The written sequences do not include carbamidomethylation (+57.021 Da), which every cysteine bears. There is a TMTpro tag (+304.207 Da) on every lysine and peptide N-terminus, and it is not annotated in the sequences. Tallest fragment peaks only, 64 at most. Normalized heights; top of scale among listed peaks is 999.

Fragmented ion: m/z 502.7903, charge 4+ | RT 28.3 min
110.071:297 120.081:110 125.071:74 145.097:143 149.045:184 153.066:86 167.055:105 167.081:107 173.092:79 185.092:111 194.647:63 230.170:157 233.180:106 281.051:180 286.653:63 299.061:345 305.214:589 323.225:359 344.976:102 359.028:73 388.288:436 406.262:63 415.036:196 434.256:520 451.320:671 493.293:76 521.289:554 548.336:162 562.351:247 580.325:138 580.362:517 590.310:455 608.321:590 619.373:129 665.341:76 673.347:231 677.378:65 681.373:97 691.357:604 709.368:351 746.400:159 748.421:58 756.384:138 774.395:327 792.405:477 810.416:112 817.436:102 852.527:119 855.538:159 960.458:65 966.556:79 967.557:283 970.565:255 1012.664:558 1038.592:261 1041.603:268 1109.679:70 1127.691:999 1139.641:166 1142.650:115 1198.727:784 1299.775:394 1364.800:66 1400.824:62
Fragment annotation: 451.320 [y1]; 580.362 [y2]; 1012.664 [y3]; 1127.691 [y4]; 1198.727 [y5]; 1299.775 [y6]; 1400.824 [y7]; 434.256 [b1]; 521.289 [b2]; 608.321 [b3]; 709.368 [b4]; 810.416 [b5]; 562.351 [y2-H2O]; 1109.679 [y4-H2O]; 590.310 [b3-H2O]; 691.357 [b4-H2O]; 792.405 [b5-H2O]; 406.262 [a1]; 493.293 [a2]; 580.325 [a3]; 681.373 [a4]; 145.097 [internal TA-CO]; 173.092 [internal TA]; 548.336 [internal DK]; 619.373 [internal ADK]; 677.378 [internal DKE]; 748.421 [internal ADKE]; 305.214 [whole tag]
Top candidate: ESSTTADKEK
Match probability: 99%
Close rivals: none in contention
Molecular formula: C67[13C]21H149N15[15N]6O30
Monoisotopic mass: 2007.1306 Da
Error: +0.8 ppm
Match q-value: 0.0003
Neutral mass: 2007.132 Da

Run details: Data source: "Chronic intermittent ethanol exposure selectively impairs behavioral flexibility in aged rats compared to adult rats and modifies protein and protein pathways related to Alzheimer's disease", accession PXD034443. The sample is from Rattus norvegicus. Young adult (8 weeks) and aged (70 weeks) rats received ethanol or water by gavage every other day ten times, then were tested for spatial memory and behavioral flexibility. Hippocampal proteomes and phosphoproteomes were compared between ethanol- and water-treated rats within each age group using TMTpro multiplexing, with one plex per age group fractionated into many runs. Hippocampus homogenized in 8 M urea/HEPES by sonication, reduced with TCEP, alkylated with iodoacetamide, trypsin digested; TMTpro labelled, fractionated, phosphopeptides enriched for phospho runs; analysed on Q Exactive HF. Recorded for this sample: material: hippocampus; time: aged (70 weeks old at start); tmt mix: ethanol gavage and water gavage rats; fraction: 22. The digestion used trypsin. Acquired on Q Exactive HF.